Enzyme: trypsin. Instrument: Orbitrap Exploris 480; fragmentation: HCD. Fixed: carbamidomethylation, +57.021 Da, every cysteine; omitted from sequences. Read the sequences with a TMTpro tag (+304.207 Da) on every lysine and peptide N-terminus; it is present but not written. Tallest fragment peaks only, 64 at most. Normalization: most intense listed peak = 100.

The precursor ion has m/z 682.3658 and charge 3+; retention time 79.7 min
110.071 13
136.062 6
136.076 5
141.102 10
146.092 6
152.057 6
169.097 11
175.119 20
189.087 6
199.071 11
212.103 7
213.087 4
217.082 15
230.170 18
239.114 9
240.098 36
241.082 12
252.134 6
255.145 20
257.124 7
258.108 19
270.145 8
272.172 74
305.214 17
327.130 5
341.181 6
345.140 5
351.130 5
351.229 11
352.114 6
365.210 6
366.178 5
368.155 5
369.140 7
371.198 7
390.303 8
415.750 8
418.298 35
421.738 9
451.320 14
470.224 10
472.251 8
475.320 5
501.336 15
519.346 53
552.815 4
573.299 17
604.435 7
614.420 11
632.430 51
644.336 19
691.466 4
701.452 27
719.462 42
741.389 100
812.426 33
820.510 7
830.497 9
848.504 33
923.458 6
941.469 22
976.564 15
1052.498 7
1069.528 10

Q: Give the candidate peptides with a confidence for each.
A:
1) LTLSEQQEAPATAEPR (firm, 99%)

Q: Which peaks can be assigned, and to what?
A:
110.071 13 none
136.062 6 none
136.076 5 none
141.102 10 AP-CO internal
146.092 6 none
152.057 6 none
169.097 11 AP internal
175.119 20 y1
189.087 6 SE-CO internal
199.071 11 SE-H2O internal
212.103 7 none
213.087 4 none
217.082 15 SE internal
230.170 18 none
239.114 9 none
240.098 36 EQ-H2O internal
241.082 12 none
252.134 6 PAT-H2O internal
255.145 20 y2-NH3
257.124 7 QQ internal
258.108 19 EQ internal
270.145 8 PAT internal
272.172 74 y2
305.214 17 tag ion
327.130 5 SEQ-H2O internal
341.181 6 APAT internal
345.140 5 SEQ internal
351.130 5 none
351.229 11 none
352.114 6 none
365.210 6 none
366.178 5 none
368.155 5 none
369.140 7 none
371.198 7 y7++
390.303 8 a1
415.750 8 none
418.298 35 b1
421.738 9 none
451.320 14 none
470.224 10 PATAE internal
472.251 8 y4
475.320 5 none
501.336 15 b2-H2O
519.346 53 b2
552.815 4 none
573.299 17 y5
604.435 7 a3
614.420 11 b3-H2O
632.430 51 b3
644.336 19 y6
691.466 4 a4
701.452 27 b4-H2O
719.462 42 b4
741.389 100 y7
812.426 33 y8
820.510 7 a5
830.497 9 b5-H2O
848.504 33 b5
923.458 6 y9-H2O
941.469 22 y9
976.564 15 b6
1052.498 7 y10-NH3
1069.528 10 y10

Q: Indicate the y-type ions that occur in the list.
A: y1, y2, y4, y5, y6, y7, y8, y9 and y10.

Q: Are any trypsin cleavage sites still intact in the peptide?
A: No, none.